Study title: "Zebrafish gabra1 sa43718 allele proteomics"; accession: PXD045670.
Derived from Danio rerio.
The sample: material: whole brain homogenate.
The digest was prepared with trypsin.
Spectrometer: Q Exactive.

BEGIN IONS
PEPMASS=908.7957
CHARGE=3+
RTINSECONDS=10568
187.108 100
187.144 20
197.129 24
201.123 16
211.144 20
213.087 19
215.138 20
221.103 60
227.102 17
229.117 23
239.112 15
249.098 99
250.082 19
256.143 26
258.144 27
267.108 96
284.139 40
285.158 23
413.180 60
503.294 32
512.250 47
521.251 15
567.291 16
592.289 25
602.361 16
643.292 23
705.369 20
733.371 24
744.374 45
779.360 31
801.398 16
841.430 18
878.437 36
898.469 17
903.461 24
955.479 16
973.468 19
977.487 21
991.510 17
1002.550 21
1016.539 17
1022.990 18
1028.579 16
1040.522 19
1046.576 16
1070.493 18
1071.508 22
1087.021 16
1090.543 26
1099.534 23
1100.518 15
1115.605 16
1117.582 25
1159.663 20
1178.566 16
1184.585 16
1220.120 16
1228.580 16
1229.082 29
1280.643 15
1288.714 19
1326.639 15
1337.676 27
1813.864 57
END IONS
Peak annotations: y4 at 503.294, y5 at 602.361, y9 at 1002.550, y10 at 1117.582, y11 at 1280.643, y12 at 1337.676, b5 at 592.289, b8 at 903.461, b9 at 1016.539, b11-H2O at 1184.585
Call: ALM(+15.99)M(+15.99)LPTIIADNAGYDSAELVSQLR [90%]
PTMs: oxidation on M3 and oxidation on M4
Elemental formula: C117H194N30O40S2
Precursor error: +5.2 ppm
Explained intensity: 13%
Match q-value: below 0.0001
Source protein: T-complex protein 1 subunit beta (cct2, Q6PBW6)
Position in protein: 442-466
Residues the ladder does not order: A1-L5, P6-I8, A10-A13, S17-L20, S22-R25